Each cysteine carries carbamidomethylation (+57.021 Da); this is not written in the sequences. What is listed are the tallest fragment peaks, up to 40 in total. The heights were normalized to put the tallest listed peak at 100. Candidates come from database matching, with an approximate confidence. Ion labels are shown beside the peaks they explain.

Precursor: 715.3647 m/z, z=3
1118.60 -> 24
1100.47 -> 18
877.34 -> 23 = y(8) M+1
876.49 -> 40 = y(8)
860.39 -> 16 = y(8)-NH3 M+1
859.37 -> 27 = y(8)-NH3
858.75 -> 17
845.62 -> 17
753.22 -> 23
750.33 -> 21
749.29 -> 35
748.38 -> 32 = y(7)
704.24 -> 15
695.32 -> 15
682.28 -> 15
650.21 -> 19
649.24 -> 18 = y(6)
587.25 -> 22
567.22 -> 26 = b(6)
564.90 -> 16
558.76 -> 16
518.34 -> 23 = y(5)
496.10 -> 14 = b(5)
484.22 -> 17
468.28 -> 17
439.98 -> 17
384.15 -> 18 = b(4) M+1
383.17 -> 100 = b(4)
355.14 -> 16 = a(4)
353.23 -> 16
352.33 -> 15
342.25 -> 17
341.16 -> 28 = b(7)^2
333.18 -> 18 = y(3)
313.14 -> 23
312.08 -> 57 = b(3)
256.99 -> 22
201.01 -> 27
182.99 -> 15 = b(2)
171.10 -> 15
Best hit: [Gln->pyro-Glu]-QAEAIANAFQQIQVMANSVK - near certain, 99%
Chemical formula: C93H150N26O30S | Error: -0.4 ppm | Matched intensity: 51% | Cleavages seen: 11 of 19 | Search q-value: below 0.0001 | Source protein: Methyl-accepting chemotaxis sensory transducer with GAF sensor (Tery_0715, Q118C6) | Residues: 1065-1084 | Neutral mass: 2143.072 Da

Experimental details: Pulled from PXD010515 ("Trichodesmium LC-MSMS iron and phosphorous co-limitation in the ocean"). The sample was sourced from Trichodesmium erythraeum IMS101. Experimental condition: strain: IMS101. The sample was digested using trypsin. Measurements were performed with Orbitrap Fusion as the instrument. Fragment tolerance: 0.5 m/z.